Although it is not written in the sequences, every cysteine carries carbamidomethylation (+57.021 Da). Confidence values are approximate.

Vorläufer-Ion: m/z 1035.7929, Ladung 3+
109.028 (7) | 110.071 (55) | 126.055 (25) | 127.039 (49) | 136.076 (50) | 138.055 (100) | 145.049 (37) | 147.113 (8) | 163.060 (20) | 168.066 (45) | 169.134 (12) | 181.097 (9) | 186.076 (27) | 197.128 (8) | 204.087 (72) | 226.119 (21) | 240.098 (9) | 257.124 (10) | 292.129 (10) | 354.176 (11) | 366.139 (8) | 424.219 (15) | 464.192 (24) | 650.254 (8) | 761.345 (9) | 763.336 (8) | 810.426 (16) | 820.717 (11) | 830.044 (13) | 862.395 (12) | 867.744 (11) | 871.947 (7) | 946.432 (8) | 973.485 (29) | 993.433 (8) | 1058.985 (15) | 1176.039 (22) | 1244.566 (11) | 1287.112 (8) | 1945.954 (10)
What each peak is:
147.113	y1 +K
464.192	b3 +YYH
650.254	b5 +GE
763.336	b6 +L
138.055	ox HexNAc fragment
168.066	ox HexNAc-2H2O
186.076	ox HexNAc-H2O
204.087	ox HexNAc
366.139	ox HexHexNAc
871.947	Y0^2+
973.485	Y1^2+
1945.954	Y1
110.071	H immonium
136.076	Y immonium
Best match: YYHGELSYLNVTRK, glycosylated (about 1362 Da of glycan, composition uncertain)
P(correct): 0.90
Measured neutral mass: 3104.357 Da

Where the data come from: Derived from Mus musculus. Digestion of the proteins employed trypsin. Mass spectrometer used: LTQ Orbitrap Velos.